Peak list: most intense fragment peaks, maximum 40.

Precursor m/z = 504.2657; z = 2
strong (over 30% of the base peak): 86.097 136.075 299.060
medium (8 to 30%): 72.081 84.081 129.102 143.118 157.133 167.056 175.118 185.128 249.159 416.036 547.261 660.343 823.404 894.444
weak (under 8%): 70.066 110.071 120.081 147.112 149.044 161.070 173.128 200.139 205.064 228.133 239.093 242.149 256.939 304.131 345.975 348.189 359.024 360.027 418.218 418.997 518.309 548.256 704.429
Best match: IAYIEGWR (confidence 90%)
PTMs: none
Calculated mass: 1006.5236 Da
Share of listed intensity explained: 52%
Backbone bonds with an ion: 6 of 7
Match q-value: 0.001
Protein match: DNA repair and recombination protein RAD52 (RAD52, P06778)
Protein positions: 45-52
Species: Saccharomyces cerevisiae
Neutral mass: 1006.517 Da
Order not fixed by the main ion series: G6-W7
Assigned peaks: 175.118 is y1, 418.218 is y3, 547.261 is y4, 660.343 is y5, 823.404 is y6, 894.444 is y7, 185.128 is b2, 348.189 is b3, 157.133 is a2, 86.097 is L/I immonium, 136.075 is Y immonium

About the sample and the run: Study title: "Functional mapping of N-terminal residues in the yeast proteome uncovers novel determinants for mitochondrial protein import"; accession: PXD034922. Sample source (organism): Saccharomyces cerevisiae. Conditions of this sample: strain: BY4741; material: cells; genotype: NAT3-protein A tagged; treatment: bait Nat3p (NatB); extract: IgG affinity purification of translating ribosomes (sel-TRAP). enzyme=trypsin. Measured on Q Exactive (HCD).